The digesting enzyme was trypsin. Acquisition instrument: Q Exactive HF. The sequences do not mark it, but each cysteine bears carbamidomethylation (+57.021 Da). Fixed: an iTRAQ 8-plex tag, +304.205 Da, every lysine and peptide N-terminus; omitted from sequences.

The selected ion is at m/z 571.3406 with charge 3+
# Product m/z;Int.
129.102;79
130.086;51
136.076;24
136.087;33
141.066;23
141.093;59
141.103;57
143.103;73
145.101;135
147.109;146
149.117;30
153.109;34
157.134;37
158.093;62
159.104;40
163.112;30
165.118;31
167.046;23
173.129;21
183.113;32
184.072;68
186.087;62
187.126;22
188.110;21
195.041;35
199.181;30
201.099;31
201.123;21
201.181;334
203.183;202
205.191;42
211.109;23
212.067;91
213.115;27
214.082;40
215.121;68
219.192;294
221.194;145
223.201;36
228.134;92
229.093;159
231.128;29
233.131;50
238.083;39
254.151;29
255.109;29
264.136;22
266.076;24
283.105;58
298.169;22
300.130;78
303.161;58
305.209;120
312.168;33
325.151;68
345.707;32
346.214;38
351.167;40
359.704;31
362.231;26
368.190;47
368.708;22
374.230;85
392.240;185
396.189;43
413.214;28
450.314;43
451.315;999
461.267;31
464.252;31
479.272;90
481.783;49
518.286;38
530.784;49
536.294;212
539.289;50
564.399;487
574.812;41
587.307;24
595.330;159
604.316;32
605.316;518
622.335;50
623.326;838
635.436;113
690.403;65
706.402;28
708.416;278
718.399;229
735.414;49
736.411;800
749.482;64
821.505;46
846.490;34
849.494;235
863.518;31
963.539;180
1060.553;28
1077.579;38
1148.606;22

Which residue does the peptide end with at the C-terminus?
Residue: lysine (K).

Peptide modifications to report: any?
Negative.

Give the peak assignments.
451.32	y1
623.33	b4
736.41	b5
605.32	b4-H2O
564.40	y2
708.42	a5
849.49	b6
718.40	b5-H2O
536.29	b3
392.24	b1
963.54	b7
595.33	a4
229.09	NN internal
305.21	whole tag
635.44	y3
228.13	LN internal
479.27	b2
300.13	NNA internal
749.48	y4
186.09	NA internal
158.09	NA-CO internal
1077.58	b8
518.29	b3-H2O
846.49	y5-NH3
183.11	SL-H2O internal
461.27	b2-H2O
863.52	y5
1060.55	b8-NH3
413.21	LNNA internal
1148.61	b9
201.12	SL internal
173.13	SL-CO internal

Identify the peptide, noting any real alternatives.
#1 SSGSLLNNAIK	99%

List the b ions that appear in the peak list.
b1, b2, b3, b4, b5, b6, b7, b8 and b9.